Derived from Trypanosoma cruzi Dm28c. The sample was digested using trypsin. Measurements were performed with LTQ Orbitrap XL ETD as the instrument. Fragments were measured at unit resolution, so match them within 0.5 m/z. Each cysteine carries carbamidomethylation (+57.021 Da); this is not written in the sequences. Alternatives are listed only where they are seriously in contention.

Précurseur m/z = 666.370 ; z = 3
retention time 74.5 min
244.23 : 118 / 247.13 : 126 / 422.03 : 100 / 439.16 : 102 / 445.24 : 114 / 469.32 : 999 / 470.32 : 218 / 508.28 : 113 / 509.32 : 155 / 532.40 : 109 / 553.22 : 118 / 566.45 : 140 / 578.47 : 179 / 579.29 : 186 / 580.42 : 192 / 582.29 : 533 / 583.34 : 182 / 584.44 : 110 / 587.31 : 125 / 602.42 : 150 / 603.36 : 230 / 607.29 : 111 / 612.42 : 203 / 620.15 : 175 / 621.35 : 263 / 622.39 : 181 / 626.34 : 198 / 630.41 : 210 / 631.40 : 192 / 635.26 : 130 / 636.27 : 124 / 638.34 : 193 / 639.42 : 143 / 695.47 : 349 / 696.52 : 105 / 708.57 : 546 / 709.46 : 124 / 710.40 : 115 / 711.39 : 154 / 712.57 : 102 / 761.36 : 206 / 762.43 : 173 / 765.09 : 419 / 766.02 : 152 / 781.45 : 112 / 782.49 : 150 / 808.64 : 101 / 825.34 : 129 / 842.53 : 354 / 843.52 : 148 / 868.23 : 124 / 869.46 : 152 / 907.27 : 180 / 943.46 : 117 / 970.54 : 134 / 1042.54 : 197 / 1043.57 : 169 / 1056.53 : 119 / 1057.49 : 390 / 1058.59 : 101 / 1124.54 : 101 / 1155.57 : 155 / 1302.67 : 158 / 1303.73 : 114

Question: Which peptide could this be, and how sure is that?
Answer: ALQDALESDVIFILPQPK (99%)

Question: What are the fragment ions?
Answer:
- y(2), 244.23
- y(4), 469.32
- y(5), 582.29
- y(6), 695.47
- y(7), 842.53
- y(7)(2+), 422.03
- y(16)(2+), 907.27
- b(6), 612.42
- b(9), 943.46
- b(10), 1042.54
- b(11), 1155.57
- b(11)(2+), 578.47
- b(12), 1302.67
- b(13)(2+), 708.57
- b(14)(2+), 765.09
- y(4) isotope, 470.32
- y(5) isotope, 583.34
- y(6) isotope, 696.52
- y(7) isotope, 843.52
- b(12) isotope, 1303.73